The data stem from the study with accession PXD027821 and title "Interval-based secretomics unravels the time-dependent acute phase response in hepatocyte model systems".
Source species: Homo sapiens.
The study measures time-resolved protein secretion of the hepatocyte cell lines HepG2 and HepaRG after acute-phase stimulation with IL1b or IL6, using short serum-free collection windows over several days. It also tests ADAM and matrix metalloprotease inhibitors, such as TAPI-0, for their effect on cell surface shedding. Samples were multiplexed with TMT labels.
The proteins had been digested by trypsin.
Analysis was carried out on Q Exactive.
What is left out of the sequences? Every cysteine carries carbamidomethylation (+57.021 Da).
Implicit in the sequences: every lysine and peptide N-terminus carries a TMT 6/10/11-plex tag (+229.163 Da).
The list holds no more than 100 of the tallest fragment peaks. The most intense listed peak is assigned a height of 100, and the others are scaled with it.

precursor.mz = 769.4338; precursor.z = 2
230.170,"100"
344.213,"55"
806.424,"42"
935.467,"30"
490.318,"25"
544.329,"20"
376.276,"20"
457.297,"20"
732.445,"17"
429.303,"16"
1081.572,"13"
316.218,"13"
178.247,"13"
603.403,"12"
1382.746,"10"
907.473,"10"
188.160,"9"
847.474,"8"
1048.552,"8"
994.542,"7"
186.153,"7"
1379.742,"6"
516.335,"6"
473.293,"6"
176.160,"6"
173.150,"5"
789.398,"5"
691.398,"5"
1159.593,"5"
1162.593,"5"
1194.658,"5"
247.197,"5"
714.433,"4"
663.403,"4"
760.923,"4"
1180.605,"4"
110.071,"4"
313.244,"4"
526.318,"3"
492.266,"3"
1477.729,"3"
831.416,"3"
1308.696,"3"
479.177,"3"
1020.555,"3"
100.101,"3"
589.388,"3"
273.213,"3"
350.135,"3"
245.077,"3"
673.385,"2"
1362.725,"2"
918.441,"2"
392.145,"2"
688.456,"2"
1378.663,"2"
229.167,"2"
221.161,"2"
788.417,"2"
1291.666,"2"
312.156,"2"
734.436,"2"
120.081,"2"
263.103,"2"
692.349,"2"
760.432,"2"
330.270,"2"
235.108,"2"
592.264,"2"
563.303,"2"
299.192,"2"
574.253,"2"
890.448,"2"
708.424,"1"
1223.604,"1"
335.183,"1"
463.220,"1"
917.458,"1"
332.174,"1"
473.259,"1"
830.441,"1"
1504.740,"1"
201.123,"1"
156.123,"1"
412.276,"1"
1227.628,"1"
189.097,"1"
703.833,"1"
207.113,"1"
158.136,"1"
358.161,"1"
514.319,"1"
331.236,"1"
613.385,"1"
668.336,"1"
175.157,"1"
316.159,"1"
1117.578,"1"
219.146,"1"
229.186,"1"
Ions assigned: 376.28 = y1 +K | 490.32 = y2 +N | 603.40 = y3 +I | 732.45 = y4 +E | 847.47 = y5 +D | 994.54 = y6 +F | 1081.57 = y7 +S | 1194.66 = y8 +L | 344.21 = b1 +N | 457.30 = b2 +L | 544.33 = b3 +S | 691.40 = b4 +F | 806.42 = b5 +D | 935.47 = b6 +E | 1048.55 = b7 +I | 1162.59 = b8 +N | 473.29 = y2-NH3 | 714.43 = y4-H2O | 830.44 = y5-NH3 | 526.32 = b3-H2O | 673.39 = b4-H2O | 788.42 = b5-H2O | 789.40 = b5-NH3 | 917.46 = b6-H2O | 918.44 = b6-NH3 | 316.22 = a1 | 429.30 = a2 | 516.34 = a3 | 663.40 = a4 | 907.47 = a6 | 1020.56 = a7 | 760.43 = p-H2O^2+ | 760.92 = p-NH3^2+ | 201.12 = internal LS | 207.11 = internal SF-CO | 235.11 = internal SF | 245.08 = internal DE | 263.10 = internal FD | 350.14 = internal SFD | 358.16 = internal DEI | 392.15 = internal FDE | 463.22 = internal LSFD | 479.18 = internal SFDE | 120.08 = immonium F | 230.17 = intact tag
Putative peptide: NLSFDEINK, 99%
Elemental formula: C63[13C]8H114N14[15N]2O21
Theoretical neutral mass: 1536.8554 Da
Precursor mass error: -1.5 ppm
Cleavages seen: 8 of 8
Protein: Alcohol dehydrogenase class-3 (ADH5, P11766)
Residues: 349-357
Neutral mass: 1536.853 Da
Cleavage: one end was not made by the enzyme
Residues whose order the peaks leave open: none